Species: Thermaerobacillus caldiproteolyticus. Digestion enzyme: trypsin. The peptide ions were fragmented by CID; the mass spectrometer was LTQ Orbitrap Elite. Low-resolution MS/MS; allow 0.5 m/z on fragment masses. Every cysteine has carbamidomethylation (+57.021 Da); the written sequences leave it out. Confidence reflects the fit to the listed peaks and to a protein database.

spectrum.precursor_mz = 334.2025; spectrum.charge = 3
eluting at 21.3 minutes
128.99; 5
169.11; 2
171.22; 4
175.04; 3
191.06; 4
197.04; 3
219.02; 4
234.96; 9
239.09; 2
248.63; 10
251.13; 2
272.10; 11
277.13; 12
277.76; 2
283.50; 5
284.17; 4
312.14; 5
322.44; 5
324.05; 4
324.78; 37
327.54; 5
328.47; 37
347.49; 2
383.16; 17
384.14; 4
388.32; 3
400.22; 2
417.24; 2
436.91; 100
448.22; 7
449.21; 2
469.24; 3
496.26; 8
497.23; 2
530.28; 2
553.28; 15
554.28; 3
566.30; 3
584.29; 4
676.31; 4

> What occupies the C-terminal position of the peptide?
The residue is arginine (R).

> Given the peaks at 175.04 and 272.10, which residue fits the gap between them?
The residue matching the gap of 97.06 is proline (P), residue mass 97.05.

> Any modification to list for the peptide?
No.

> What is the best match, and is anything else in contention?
{"KPVFEKPR": 0.99}

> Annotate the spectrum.
y(1)	175.04
y(2)	272.10
precursor-H2O(3+)	328.47
y(3)-NH3	383.16
y(3)-NH3 13C	384.14
y(6)(2+)	388.32
y(3)	400.22
y(7)(2+)	436.91
y(5)	676.31

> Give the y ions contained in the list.
y1, y2, y3, y5, y6 and y7.

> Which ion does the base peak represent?
m/z 436.91 is due to y(7)(2+), that is, the last 7 residues (PVFEKPR), charge 2+.

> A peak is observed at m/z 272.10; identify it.
Identity of m/z 272.10: y(2) - the last 2 residues (PR), charge 1+.

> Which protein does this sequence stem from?
Pyruvate carboxylase (HNR31_000896, A0A7V9Z4Z8), residues 491 to 498.